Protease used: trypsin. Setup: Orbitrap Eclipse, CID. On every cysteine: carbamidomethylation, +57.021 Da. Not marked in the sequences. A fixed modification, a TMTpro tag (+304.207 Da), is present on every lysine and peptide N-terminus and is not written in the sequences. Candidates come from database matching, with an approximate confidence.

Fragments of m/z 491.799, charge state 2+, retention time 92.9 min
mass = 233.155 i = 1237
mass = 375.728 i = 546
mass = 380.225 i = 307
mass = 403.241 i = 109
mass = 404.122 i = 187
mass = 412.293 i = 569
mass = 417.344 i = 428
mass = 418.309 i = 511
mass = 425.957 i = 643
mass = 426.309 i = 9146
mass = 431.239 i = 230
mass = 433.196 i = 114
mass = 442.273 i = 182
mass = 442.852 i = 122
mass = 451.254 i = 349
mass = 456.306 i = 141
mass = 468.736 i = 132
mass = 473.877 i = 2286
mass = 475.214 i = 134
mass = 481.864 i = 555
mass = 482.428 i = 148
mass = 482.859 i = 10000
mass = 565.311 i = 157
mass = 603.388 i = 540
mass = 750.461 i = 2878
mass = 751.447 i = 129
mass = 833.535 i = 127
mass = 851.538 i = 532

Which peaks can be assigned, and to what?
{"y2+": 233.155, "y3+": 380.225, "y4+": 451.254, "y6+": 565.311, "b1+": 418.309, "b4+": 603.388, "b5+": 750.461}

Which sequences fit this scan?
LGGAFTL [99%]

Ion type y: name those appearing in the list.
y2, y3, y4 and y6.

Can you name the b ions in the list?
b1, b4 and b5.

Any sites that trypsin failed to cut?
None were missed.

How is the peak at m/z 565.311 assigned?
You are looking at y6+ at m/z 565.311, which corresponds to the last 6 residues (GGAFTL), charge 1+.